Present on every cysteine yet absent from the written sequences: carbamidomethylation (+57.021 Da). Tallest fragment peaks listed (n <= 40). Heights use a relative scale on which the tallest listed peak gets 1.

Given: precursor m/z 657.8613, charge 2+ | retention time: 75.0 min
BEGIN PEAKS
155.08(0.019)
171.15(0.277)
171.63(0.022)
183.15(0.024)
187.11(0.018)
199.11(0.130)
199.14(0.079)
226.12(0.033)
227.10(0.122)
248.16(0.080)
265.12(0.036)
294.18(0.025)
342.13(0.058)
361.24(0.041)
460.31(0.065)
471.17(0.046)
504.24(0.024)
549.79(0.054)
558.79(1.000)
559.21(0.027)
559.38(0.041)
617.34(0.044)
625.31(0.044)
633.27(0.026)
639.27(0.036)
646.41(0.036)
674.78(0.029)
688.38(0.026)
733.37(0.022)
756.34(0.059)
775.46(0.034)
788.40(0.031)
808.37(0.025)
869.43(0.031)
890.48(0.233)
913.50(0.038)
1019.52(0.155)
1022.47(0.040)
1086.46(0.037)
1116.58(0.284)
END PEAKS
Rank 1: VVPEDESVVLTK (99%)
PTMs: none | Formula: C58H99N13O21 | Cleavages seen: 9 of 11 | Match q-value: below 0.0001 | Protein match: Imidazole glycerol phosphate synthase subunit HisH (hisH, O66943) | Species: Aquifex aeolicus | Precursor neutral mass: 1313.708 Da | Residues whose order the peaks leave open: T11-K12
Peak annotations:
BEGIN PEAKS
155.08(0.019) [?]
171.15(0.277) [a2]
171.63(0.022) [?]
183.15(0.024) [?]
187.11(0.018) [internal SV]
199.11(0.130) [internal PE-28]
199.14(0.079) [b2]
226.12(0.033) [?]
227.10(0.122) [internal PE]
248.16(0.080) [y2]
265.12(0.036) [?]
294.18(0.025) [?]
342.13(0.058) [internal PED]
361.24(0.041) [y3]
460.31(0.065) [y4]
471.17(0.046) [internal PEDE]
504.24(0.024) [?]
549.79(0.054) [y10-18(2+)]
558.79(1.000) [y10(2+)]
559.21(0.027) [?]
559.38(0.041) [y5]
617.34(0.044) [?]
625.31(0.044) [?]
633.27(0.026) [?]
639.27(0.036) [?]
646.41(0.036) [y6]
674.78(0.029) [?]
688.38(0.026) [?]
733.37(0.022) [?]
756.34(0.059) [b7]
775.46(0.034) [y7]
788.40(0.031) [?]
808.37(0.025) [?]
869.43(0.031) [?]
890.48(0.233) [y8]
913.50(0.038) [?]
1019.52(0.155) [y9]
1022.47(0.040) [?]
1086.46(0.037) [?]
1116.58(0.284) [y10]
END PEAKS

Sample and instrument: Organism: Aquifex aeolicus. Sample details: strain: VF5; material: cells; medium: SME mineral medium with H2/CO2 and thiosulfate; time: late exponential phase; extract: soluble fraction. Protease for the digest: trypsin. MS instrument: Q Exactive | fragmentation: HCD.